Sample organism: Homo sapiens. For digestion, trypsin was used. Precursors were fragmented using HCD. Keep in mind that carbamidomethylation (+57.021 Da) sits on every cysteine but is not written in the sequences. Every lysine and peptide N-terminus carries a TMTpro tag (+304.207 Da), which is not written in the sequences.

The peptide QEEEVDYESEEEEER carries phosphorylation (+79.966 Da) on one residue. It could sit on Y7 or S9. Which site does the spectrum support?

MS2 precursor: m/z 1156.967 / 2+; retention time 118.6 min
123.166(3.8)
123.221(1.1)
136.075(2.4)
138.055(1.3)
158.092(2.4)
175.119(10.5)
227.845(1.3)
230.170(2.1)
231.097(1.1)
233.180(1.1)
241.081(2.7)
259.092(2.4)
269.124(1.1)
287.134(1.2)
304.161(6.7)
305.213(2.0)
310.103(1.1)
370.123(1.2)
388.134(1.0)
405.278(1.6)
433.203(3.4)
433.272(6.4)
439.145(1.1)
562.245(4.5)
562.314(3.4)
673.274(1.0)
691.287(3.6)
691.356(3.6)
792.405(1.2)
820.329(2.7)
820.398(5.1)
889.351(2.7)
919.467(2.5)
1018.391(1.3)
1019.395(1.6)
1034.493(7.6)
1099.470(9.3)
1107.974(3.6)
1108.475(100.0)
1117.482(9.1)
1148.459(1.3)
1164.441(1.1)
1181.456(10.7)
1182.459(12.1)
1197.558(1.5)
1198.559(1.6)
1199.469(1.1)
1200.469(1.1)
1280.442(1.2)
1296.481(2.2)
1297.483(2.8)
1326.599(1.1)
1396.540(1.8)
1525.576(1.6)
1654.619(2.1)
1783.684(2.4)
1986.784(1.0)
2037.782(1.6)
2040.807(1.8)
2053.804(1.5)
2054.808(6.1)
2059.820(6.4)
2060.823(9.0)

S9 bears the modification, and the peptide is QEEEVDYES[+79.9663]EEEEER. Ion evidence (b7 at 1197.558 and b8 at 1326.599) fits S9, not Y7.

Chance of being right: 99%
Peaks accounted for:
- imm(Y), 136.075
- y1-17, 158.092
- y1, 175.119
- y2-17, 287.134
- y2, 304.161
- cleaved tag, 305.213
- int EEE-18, 370.123
- int EEE, 388.134
- a1, 405.278
- y3, 433.203
- b1, 433.272
- y4, 562.245
- b2, 562.314
- y5-18, 673.274
- y5, 691.287
- b3, 691.356
- a4, 792.405
- y6, 820.329
- b4, 820.398
- y7-98, 889.351
- b5, 919.467
- y8-98, 1018.391
- y8-98 M+1, 1019.395
- b6, 1034.493
- prec-98(2+), 1107.974
- prec-17(2+), 1148.459
- y9-98, 1181.456
- y9-98 M+1, 1182.459
- b7, 1197.558
- b7 M+1, 1198.559
- y10-98, 1296.481
- y10-98 M+1, 1297.483
- b8, 1326.599